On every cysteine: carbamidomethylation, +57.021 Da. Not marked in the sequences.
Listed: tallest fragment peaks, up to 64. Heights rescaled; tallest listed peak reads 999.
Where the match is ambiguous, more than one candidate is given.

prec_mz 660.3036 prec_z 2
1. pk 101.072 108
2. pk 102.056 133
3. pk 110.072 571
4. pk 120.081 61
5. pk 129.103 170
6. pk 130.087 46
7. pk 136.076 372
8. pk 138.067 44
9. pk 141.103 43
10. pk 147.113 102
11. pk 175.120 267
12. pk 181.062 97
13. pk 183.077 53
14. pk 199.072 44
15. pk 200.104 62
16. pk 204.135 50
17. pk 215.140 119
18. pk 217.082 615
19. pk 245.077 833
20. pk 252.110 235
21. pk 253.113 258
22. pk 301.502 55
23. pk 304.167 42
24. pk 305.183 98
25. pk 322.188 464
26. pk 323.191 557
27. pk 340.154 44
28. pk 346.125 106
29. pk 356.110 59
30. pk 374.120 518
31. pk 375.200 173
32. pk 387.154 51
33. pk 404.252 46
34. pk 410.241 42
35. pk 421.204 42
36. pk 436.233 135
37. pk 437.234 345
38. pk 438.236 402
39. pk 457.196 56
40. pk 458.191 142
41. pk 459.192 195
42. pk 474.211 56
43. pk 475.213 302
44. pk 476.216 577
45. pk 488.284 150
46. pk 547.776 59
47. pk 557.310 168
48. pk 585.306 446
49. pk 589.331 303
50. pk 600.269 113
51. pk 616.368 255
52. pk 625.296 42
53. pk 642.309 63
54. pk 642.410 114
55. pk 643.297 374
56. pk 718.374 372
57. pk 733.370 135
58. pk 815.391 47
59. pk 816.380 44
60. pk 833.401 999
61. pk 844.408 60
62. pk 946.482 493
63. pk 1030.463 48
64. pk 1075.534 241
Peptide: DEELDETLAER
Match confidence: 0.99
Competing matches: n/a
Modifications: none; Elemental formula: C53H86N14O25; Calculated mass: 1318.5889 Da; Mass error: +2.9 ppm; Bond coverage: 8 of 10; From protein: Mitochondrial import receptor subunit TOM22 homolog (TOMM22, A0A8V0YNP8); Residues: 128-138; Order taken from the database: D1-E2, A9-E10
Peak labels:
102.056: imm E
175.120: y1
217.082: a2
245.077: b2
346.125: a3
356.110: b3-18
374.120: b3
375.200: y3
488.284: y4
589.331: y5
718.374: y6
815.391: y7-18
816.380: y7-17
833.401: y7
946.482: y8
1075.534: y9

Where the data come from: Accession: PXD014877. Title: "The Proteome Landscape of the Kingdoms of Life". Enzymatic digestion was performed using trypsin. Acquisition details: instrument Q Exactive, fragmentation HCD.